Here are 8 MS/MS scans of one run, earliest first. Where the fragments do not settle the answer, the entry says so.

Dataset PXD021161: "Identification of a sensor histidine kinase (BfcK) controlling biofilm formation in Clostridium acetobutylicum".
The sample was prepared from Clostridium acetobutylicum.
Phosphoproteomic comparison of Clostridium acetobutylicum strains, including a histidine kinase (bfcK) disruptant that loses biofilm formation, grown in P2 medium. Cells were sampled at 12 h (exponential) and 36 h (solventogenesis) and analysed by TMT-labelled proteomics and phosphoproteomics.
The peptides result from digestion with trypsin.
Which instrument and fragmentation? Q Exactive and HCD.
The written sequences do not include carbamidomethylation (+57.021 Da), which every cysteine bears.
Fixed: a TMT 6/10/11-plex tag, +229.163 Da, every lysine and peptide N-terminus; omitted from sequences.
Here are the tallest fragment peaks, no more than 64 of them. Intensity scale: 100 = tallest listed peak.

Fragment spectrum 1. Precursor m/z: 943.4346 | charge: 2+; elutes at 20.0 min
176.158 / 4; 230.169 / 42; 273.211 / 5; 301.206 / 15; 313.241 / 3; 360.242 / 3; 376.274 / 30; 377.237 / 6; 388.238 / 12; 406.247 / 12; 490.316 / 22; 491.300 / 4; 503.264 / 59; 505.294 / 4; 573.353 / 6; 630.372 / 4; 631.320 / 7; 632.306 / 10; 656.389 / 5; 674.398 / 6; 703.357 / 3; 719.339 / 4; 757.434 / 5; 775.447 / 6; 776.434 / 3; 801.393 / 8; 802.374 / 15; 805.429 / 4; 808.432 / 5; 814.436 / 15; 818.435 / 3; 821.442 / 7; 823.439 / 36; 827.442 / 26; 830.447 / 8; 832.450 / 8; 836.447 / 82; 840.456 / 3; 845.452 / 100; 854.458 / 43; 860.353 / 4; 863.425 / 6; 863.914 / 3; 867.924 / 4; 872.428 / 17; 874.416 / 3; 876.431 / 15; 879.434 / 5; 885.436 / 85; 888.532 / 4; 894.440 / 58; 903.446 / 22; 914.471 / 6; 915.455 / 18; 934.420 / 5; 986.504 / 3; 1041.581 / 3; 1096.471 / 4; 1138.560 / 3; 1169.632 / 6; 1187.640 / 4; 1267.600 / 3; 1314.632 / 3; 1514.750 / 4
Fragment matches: y1 376.274; y2 490.316; y6 986.504; b1 301.206; b2 388.238; b3 503.264; b4 632.306; b5 719.339; y3-H2O 573.353; y4-H3PO4 674.398; y5-H3PO4 775.447; y6-H3PO4 888.532; b6-H3PO4 802.374; b7-H3PO4 915.455; b8-H2O 1096.471; a1 273.211; a2 360.242; precursor-H3PO4^2 894.440; precursor-H2O^2 934.420; intact tag 230.169
Possible identities:
  ASN[+0.9840]EST[+79.9663]ITT[+79.9663]TNK: 0.90
Chemical formula: C66[13C]8H128N16[15N]2O34P2
Mass error: +1.2 ppm
From protein: Probable serine/threonine-protein kinase CA_C1728 (CA_C1728, Q97IC2)
Protein's organism: Clostridium acetobutylicum

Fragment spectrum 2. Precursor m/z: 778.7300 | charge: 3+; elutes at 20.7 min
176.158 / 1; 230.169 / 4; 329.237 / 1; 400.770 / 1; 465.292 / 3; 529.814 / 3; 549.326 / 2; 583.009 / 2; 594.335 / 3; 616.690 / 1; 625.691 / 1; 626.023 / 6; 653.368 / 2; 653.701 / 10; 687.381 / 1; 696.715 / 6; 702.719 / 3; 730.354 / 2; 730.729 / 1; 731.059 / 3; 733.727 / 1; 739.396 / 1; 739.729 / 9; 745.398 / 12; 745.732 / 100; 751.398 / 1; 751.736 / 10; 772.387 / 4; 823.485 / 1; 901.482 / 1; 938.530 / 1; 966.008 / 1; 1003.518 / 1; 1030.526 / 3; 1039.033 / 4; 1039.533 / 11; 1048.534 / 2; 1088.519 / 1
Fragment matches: b1 329.237; b3^2 400.770; b4^2 465.292; b5^2 529.814; b6^2 594.335; b8^2 823.485; b10^2 938.530; y7-H3PO4 1048.534; precursor-H3PO4^3 745.732; precursor-H2O^3 772.387; intact tag 230.169
Possible identities:
  VKNEEETKTET[+79.9663]EE isolated at M+1: 0.65
  VKNEEETKT[+79.9663]ETEE isolated at M+1: 0.05
Localization is not certain.

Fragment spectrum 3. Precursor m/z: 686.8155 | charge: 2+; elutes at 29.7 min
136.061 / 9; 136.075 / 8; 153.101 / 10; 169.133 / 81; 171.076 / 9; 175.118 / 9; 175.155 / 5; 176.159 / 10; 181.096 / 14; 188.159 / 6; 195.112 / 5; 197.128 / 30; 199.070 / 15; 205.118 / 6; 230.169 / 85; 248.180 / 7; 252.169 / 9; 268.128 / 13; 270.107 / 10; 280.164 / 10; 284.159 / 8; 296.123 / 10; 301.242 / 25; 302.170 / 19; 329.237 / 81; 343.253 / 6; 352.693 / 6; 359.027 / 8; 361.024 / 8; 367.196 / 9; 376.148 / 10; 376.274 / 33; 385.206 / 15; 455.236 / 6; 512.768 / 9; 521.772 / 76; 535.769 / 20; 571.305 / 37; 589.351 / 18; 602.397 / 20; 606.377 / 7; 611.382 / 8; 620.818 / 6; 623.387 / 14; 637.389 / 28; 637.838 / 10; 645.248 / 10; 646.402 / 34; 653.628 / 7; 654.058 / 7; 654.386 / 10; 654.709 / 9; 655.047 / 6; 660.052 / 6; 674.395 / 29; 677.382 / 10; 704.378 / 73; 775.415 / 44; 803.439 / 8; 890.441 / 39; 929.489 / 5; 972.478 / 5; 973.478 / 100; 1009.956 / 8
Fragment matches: y2 205.118; y3 302.170; b1 329.237; b3 589.351; b4 704.378; b5 775.415; b6 890.441; y3-H2O 284.159; y4-H3PO4 385.206; b7-H3PO4 973.478; a1 301.242; internal-PYD 376.148; immonium Y 136.075; intact tag 230.169
Possible identities:
  VPYDADT[+79.9663]PVS: 0.99
Chemical formula: C55[13C]4H91N11[15N]O23P
Mass error: +0.2 ppm
From protein: Probable serine/threonine-protein kinase CA_C1728 (CA_C1728, Q97IC2)
Protein's organism: Clostridium acetobutylicum
Peptide ends: one end was not made by the enzyme

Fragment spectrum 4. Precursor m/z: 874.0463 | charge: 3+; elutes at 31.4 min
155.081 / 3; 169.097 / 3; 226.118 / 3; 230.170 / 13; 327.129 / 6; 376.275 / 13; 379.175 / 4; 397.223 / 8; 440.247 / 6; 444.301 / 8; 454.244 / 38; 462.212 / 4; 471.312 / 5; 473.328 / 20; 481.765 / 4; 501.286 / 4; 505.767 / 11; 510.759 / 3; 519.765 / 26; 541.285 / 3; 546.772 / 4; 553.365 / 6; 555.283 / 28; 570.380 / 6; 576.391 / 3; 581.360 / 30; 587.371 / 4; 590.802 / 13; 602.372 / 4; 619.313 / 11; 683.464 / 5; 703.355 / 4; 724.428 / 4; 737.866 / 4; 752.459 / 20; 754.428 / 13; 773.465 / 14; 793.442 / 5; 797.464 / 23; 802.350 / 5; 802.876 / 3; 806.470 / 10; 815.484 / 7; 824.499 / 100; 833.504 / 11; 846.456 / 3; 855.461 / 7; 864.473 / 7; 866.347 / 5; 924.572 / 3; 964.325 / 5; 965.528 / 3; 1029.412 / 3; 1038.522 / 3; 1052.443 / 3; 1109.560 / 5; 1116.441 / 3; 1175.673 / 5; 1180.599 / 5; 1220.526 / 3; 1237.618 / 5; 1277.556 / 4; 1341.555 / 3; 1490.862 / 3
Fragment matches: y3 379.175; y8 964.325; b2 444.301; b3 581.360; b5 793.442; b5^2 397.223; b6^2 454.244; b7 1038.522; b7^2 519.765; b8 1109.560; b8^2 555.283; b9 1180.599; b9^2 590.802; b10 1237.618; b10^2 619.313; b12^2 703.355; y4-H3PO4 462.212; y8-H3PO4 866.347; y9-H3PO4 1029.412; y10-H3PO4 1116.441; y13-H3PO4 1341.555; b7-H2O^2 510.759; b8-NH3^2 546.772; b13-H2O^2 737.866; a3 553.365; internal-AGP 226.118; internal-PDN 327.129; intact tag 230.170
Possible identities:
  TLHPDNMAAGPASYGMTDT[+79.9663]M[+15.9949]GR isolated at M+1: 0.90
  TLHPDNMAAGPASYGMT[+79.9663]DTM[+15.9949]GR isolated at M+1: 0.10
Localization is not certain.
Chemical formula: C102[13C]4H169N29[15N]O39PS3
From protein: GGGtGRT protein (CA_C2564, Q97G10)
Protein's organism: Clostridium acetobutylicum

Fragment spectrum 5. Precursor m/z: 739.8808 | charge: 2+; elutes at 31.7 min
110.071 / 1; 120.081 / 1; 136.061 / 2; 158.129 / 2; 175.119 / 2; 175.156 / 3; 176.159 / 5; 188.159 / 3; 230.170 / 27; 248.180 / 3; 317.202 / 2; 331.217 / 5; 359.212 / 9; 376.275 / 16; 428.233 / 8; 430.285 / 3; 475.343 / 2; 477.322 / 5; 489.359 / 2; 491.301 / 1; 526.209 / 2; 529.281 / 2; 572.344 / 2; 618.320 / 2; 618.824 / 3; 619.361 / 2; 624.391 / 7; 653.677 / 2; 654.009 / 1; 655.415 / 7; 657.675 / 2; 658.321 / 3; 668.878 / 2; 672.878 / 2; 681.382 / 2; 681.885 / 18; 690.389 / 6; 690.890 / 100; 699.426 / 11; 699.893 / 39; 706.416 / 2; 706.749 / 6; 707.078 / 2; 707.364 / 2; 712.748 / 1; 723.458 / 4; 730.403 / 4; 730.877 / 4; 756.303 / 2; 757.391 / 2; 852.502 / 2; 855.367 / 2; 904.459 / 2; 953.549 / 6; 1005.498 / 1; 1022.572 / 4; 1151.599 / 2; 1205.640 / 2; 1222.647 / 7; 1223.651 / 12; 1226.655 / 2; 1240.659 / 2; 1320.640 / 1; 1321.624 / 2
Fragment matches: y1 376.275; y2 477.322; y3 624.391; y4 723.458; y5 852.502; y6 953.549; b1 359.212; b2 526.209; b4 756.303; b5 855.367; y7-H3PO4 1022.572; b2-H3PO4 428.233; b3-H3PO4 529.281; b4-H3PO4 658.321; b5-H3PO4 757.391; b6-H3PO4 904.459; b7-H3PO4 1005.498; a1 331.217; precursor-H3PO4^2 690.890; precursor-H2O^2 730.877; immonium F 120.081; intact tag 230.170
Possible identities:
  ES[+79.9663]TEVFTK: 0.99
Chemical formula: C57[13C]8H106N11[15N]2O23P
Mass error: -0.1 ppm
From protein: Alpha-S2-casein (CSN1S2, P02663)
Protein's organism: Bos taurus
Peptide ends: one end was not made by the enzyme

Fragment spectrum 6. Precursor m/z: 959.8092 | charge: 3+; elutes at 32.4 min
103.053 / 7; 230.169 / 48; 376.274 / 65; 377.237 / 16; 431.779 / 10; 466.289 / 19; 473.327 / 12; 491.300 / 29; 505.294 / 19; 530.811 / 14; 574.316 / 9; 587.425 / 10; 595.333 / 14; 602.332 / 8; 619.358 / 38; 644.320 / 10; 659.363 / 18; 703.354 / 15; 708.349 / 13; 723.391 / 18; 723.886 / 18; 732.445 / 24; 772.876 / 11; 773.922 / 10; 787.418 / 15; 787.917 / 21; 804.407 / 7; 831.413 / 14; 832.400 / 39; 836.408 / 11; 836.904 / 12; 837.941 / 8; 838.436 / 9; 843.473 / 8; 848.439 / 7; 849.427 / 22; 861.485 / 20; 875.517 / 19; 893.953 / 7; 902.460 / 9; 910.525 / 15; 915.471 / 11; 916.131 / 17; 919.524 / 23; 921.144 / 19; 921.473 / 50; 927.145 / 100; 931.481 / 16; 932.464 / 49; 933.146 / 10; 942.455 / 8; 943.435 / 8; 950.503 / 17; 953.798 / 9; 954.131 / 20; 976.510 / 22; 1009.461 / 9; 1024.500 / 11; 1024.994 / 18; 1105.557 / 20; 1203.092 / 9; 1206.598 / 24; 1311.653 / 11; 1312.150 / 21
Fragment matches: y1 376.274; y2 491.300; y3 619.358; y4 732.445; y5 861.485; y6 976.510; y7 1105.557; y8 1206.598; b1 587.425; b3^2 431.779; b6^2 644.320; b7^2 708.349; b9^2 836.408; y3-NH3 602.332; y5-H2O 843.473; b4-H3PO4^2 466.289; b5-H3PO4^2 530.811; b6-H3PO4^2 595.333; b7-H3PO4^2 659.363; b8-H3PO4^2 723.391; b9-H3PO4^2 787.418; b10-H3PO4^2 837.941; b11-H3PO4^2 902.460; b11-H2O^2 942.455; b13-H3PO4^2 1024.500; precursor-H3PO4^3 927.145; precursor-H2O^3 953.798; precursor-NH3^3 954.131; intact tag 230.169; b8-H3PO4^2+i 723.886; b9-H3PO4^2+i 787.917; b9^2+i 836.904; b10-H3PO4^2+i 838.436; b13-H3PO4^2+i 1024.994
Possible identities:
  KFQS[+79.9663]EEQQQTEDELQDK: 0.99
Chemical formula: C111[13C]12H197N27[15N]3O46P
Mass error: +0.3 ppm
From protein: Beta-casein (CSN2, P02666)
Protein's organism: Bos taurus
Peptide ends: one end was not made by the enzyme

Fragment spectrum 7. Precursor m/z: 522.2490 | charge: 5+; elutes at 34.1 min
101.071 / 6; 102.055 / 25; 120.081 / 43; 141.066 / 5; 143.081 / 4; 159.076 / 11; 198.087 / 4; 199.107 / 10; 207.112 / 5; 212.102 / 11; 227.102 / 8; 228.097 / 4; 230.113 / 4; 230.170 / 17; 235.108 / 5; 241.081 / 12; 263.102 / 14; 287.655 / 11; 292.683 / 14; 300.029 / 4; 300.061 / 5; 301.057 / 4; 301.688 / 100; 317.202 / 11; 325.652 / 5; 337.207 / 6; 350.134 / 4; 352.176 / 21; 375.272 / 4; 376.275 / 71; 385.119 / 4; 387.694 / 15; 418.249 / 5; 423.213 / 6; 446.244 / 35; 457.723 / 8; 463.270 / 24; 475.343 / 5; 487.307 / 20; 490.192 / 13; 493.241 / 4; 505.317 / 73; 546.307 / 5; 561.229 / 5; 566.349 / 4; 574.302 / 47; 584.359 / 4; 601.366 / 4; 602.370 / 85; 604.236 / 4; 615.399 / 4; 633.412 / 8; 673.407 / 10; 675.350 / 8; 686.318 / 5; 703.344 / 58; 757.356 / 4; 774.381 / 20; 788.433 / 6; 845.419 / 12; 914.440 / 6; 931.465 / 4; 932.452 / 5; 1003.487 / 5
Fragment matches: y1 376.275; y2 505.317; y3 602.370; y3^2 301.688; y4 673.407; y4^2 337.207; y5 788.433; b1 317.202; b2 446.244; b3 574.302; b4 703.344; b5 774.381; b6 845.419; b7 932.452; b8 1003.487; y2-H2O 487.307; y3-H2O 584.359; y3-H2O^2 292.683; b4-NH3 686.318; b5-NH3 757.356; b7-H2O 914.440; a2 418.249; a3 546.307; a4 675.350; internal-AS-H2O 141.066; internal-AA 143.081; internal-AS 159.076; internal-PE-CO 199.107; internal-AAS-H2O 212.102; internal-PE 227.102; internal-AAS 230.113; internal-FD-CO 235.108; internal-FD 263.102; immonium Q 101.071; immonium E 102.055; immonium F 120.081; intact tag 230.170
Possible identities:
  SEQEAASALDNTGS[+79.9663]FDAPEK isolated at M+2: 0.35
  SEQEAASALDNT[+79.9663]GSFDAPEK isolated at M+2: 0.35
  SEQEAAS[+79.9663]ALDNTGSFDAPEK isolated at M+2: 0.30
Localization is not certain.
From protein: Cell division protein FtsZ (ftsZ, Q97IE9)
Protein's organism: Clostridium acetobutylicum

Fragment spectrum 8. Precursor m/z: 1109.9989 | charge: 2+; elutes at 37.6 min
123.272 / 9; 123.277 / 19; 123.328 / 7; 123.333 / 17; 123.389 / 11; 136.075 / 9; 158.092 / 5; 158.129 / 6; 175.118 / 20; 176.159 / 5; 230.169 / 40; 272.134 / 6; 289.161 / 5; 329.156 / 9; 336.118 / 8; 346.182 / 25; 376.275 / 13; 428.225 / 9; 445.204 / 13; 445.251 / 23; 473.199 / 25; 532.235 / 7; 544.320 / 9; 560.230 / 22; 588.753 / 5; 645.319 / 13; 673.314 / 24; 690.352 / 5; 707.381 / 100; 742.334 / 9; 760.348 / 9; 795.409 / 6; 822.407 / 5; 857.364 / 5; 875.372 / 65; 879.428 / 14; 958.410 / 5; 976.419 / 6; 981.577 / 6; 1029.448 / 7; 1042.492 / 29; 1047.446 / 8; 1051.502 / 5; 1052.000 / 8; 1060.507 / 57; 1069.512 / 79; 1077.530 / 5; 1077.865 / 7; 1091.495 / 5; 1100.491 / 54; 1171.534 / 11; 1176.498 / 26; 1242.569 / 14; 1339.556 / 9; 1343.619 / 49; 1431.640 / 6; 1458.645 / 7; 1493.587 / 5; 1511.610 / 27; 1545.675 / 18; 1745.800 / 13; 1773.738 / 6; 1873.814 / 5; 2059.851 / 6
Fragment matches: y1 175.118; y2 289.161; y3 346.182; y4 445.251; y5 544.320; y6 707.381; y7 822.407; y8 879.428; y9 1042.492; y10 1171.534; y11 1242.569; y12 1343.619; y13 1458.645; y14 1545.675; y16 1745.800; b1 473.199; b2 560.230; b3 673.314; b4 760.348; b5 875.372; b6 976.419; b7 1047.446; b8 1176.498; b9 1339.556; b11 1511.610; b13 1773.738; y1-NH3 158.092; y2-NH3 272.134; y3-NH3 329.156; y4-NH3 428.225; y6-NH3 690.352; b4-H2O 742.334; b5-H2O 857.364; b6-H2O 958.410; b7-H2O 1029.448; b11-H2O 1493.587; a1 445.204; a2 532.235; a3 645.319; precursor-H3PO4^2 1060.507; precursor-H2O^2 1100.491; internal-YGD 336.118; immonium Y 136.075; intact tag 230.169
Possible identities:
  Y[+79.9663]SISDTAEYGDYVVGNR isolated at M+1: 0.99
Chemical formula: C91[13C]4H142N22[15N]O36P
From protein: Ketol-acid reductoisomerase (NADP(+)) (ilvC, Q97MV0)
Protein's organism: Clostridium acetobutylicum